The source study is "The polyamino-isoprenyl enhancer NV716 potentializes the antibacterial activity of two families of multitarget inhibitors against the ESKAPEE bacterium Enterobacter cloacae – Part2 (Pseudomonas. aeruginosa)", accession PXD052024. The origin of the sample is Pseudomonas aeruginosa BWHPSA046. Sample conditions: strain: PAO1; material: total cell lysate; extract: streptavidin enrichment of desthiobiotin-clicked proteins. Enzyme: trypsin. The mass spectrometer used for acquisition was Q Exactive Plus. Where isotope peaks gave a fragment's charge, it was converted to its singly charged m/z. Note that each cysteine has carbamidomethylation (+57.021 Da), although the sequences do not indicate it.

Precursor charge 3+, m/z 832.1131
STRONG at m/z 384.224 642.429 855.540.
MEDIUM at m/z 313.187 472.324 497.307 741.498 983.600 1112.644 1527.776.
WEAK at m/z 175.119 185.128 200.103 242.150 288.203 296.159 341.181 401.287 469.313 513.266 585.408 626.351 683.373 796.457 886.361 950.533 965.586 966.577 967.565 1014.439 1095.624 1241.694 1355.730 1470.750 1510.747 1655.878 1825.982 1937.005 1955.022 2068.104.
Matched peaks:
* 175.12 = y1
* 288.20 = y2
* 401.29 = y3
* 472.32 = y4
* 585.41 = y5
* 642.43 = y6
* 741.50 = y7
* 855.54 = y8
* 983.60 = y9
* 1112.64 = y10
* 1241.69 = y11
* 1355.73 = y12
* 1470.75 = y13
* 1527.78 = y14
* 185.13 = b2
* 313.19 = b3
* 384.22 = b4
* 497.31 = b5
* 626.35 = b6
* 683.37 = b7
* 796.46 = b8
* 967.57 = b9
* 966.58 = y9-NH3
* 1095.62 = y10-NH3
* 1510.75 = y14-NH3
* 296.16 = b3-NH3
* 950.53 = b9-NH3
* 469.31 = a5
* 200.10 = internal-QA
* 242.15 = internal-LQ
Peptide matches:
  ALQAIEGLK(carb)GDNEEQNVGIALLR, highly likely, 90%
PTMs: carbamylation on K9
Mass error: -0.5 ppm
Protein: Chaperonin GroEL (groEL, P30718)
Protein positions: 422-444
Order not fixed by the main ion series: A1-L2